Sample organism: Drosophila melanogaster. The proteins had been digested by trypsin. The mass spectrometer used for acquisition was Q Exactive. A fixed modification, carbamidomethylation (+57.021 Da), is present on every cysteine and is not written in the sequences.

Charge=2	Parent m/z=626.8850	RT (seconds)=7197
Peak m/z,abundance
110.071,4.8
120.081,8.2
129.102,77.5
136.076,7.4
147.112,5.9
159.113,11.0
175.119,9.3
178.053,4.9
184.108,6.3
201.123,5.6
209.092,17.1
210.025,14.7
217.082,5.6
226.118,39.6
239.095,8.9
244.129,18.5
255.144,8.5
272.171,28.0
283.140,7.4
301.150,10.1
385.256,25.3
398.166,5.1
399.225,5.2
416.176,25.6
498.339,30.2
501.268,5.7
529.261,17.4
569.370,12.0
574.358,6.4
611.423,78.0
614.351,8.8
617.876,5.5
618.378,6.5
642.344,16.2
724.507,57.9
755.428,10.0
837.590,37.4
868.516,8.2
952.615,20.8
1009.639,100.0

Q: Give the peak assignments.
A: {"175.12": "y1", "226.12": "b2-H2O", "244.13": "b2", "255.14": "y2-NH3", "272.17": "y2", "283.14": "b3-H2O", "301.15": "b3", "385.26": "y3", "398.17": "b4-H2O", "399.23": "internal GDLI", "416.18": "b4", "498.34": "y4", "501.27": "a5", "529.26": "b5", "569.37": "y10++", "611.42": "y5", "614.35": "a6", "617.88": "p-H2O++", "618.38": "p-H2O++ iso1", "642.34": "b6", "724.51": "y6", "755.43": "b7", "837.59": "y7", "868.52": "b8", "952.62": "y8", "1009.64": "y9"}

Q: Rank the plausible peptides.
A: DKGDLILIIPR
Est. probability: 0.99

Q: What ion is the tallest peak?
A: m/z 1009.639 is due to y9, that is, the last 9 residues (GDLILIIPR), charge 1+.

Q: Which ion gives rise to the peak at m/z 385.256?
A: Assignment for m/z 385.256: y3, i.e. the last 3 residues (IPR), charge 1+.